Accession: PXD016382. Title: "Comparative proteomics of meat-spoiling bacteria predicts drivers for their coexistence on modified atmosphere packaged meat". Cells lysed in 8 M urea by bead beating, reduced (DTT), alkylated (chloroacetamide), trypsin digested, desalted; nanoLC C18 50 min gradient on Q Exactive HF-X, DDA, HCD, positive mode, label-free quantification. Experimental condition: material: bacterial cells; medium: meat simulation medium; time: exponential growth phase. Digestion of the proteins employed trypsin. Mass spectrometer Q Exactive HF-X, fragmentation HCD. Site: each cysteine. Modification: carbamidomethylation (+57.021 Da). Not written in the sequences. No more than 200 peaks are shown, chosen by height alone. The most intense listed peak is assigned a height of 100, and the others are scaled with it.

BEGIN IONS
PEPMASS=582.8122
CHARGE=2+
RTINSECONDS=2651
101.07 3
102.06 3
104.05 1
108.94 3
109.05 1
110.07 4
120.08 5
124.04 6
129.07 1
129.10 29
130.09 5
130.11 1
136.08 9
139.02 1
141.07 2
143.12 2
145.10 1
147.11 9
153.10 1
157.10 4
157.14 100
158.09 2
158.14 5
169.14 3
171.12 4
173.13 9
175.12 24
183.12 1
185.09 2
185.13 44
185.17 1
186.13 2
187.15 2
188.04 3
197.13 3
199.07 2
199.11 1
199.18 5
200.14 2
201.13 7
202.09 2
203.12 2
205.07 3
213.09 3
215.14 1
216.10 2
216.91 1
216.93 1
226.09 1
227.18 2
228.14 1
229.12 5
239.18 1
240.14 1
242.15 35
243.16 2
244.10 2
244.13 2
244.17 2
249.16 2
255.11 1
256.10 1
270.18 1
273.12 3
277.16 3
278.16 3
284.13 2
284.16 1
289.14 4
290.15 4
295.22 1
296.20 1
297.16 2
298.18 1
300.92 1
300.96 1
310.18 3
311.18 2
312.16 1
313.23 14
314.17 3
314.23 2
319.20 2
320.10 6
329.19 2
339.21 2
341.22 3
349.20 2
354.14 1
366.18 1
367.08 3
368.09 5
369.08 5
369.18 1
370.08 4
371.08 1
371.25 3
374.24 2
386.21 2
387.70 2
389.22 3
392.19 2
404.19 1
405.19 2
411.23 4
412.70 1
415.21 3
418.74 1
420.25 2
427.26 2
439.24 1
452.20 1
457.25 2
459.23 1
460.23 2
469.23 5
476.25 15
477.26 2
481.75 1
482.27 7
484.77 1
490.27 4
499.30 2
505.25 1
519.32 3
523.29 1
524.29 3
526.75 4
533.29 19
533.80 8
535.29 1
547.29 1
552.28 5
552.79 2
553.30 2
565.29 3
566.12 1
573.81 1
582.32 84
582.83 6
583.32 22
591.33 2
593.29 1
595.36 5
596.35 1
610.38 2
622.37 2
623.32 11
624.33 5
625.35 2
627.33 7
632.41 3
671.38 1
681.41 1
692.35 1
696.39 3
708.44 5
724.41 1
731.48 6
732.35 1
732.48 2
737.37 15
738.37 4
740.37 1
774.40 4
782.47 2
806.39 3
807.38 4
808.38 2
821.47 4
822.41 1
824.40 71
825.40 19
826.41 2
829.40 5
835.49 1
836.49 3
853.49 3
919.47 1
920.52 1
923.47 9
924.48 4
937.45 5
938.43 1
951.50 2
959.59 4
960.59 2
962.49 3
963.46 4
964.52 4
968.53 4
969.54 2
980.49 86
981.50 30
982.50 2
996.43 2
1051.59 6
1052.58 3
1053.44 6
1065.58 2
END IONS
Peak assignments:
- imm(F), 120.08
- int. GV-CO, 129.10
- int. GV-CO 13C, 130.11
- int. IG-CO, 143.12
- int. GV, 157.10
- a2, 157.14
- y1-NH3, 158.09
- a2 13C, 158.14
- int. IG, 171.12
- y1, 175.12
- b2, 185.13
- b2 13C, 186.13
- int. SN, 202.09
- b3, 242.15
- b3 13C, 243.16
- int. GVS, 244.13
- int. IGV, 270.18
- y2-NH3, 273.12
- y2, 290.15
- y5++, 312.16
- a4, 313.23
- a4 13C, 314.23
- b4, 341.22
- y6++, 369.18
- y3, 389.22
- y7-NH3++, 404.19
- y7++, 412.70
- y4-NH3, 459.23
- y4, 476.25
- y4 13C, 477.26
- y9-H2O++, 481.75
- b6-H2O, 524.29
- y5, 623.32
- y6, 737.37
- y6 13C, 738.37
- y7-H2O, 806.39
- y7-NH3, 807.38
- y7-NH3 13C, 808.38
- y7, 824.40
- y7 13C, 825.40
- y7 13C2, 826.41
- y8, 923.47
- y8 13C, 924.48
- y9-NH3, 963.46
- y9, 980.49
- y9 13C, 981.50
- y9 13C2, 982.50
Leading candidate: AIGVSNFSVDR (99%)
Calculated monoisotopic mass: 1163.5935 Da; Mass error: +14.0 ppm; Intensity explained: 53%; Protein match: Aldo/keto reductase (RAK27_09680, A0AAW9K415); Position in protein: 130-140; Species: Carnobacterium maltaromaticum; Stretches of unproven order: A1-I2
Likely also present: LAGSQLIATYK/2 at m/z 582.84, with y1 147.11, y2 310.18, b4 329.19, y3 411.23, b5 457.25, y4 482.27, y7 836.49, y10 1051.59